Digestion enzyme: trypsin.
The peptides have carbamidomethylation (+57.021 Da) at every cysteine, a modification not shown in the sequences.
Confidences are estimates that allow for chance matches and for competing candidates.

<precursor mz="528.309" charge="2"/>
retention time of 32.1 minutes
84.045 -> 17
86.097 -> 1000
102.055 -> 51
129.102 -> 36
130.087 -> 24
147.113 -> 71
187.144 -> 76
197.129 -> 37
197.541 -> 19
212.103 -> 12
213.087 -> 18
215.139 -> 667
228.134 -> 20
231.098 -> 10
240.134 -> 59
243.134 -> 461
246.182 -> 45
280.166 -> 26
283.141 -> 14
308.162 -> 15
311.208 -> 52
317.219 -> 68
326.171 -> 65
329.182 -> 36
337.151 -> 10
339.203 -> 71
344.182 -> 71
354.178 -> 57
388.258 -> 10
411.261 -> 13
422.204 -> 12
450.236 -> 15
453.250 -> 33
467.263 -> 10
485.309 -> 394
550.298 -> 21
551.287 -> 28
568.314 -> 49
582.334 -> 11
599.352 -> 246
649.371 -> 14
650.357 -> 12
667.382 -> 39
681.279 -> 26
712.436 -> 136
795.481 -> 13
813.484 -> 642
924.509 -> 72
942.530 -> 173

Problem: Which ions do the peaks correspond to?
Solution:
m/z 147.113: y1 +K
m/z 246.182: y2 +V
m/z 317.219: y3 +A
m/z 388.258: y4 +A
m/z 485.309: y5 +P
m/z 599.352: y6 +N
m/z 712.436: y7 +L
m/z 813.484: y8 +T
m/z 942.530: y9 +E
m/z 243.134: b2 +IE
m/z 344.182: b3 +T
m/z 129.102: y1-H2O
m/z 130.087: y1-NH3
m/z 795.481: y8-H2O
m/z 924.509: y9-H2O
m/z 326.171: b3-H2O
m/z 650.357: b6-H2O
m/z 215.139: a2
m/z 212.103: internal-NP
m/z 213.087: internal-ET-H2O
m/z 228.134: internal-LN
m/z 231.098: internal-ET
m/z 240.134: internal-PAA
m/z 283.141: internal-NPA
m/z 329.182: internal-TLN
m/z 339.203: internal-PAAV
m/z 354.178: internal-NPAA
m/z 84.045: imm. E-H2O
m/z 86.097: imm. L/I
m/z 102.055: imm. E

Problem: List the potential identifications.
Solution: IETLNPAAVK [firm, 99%]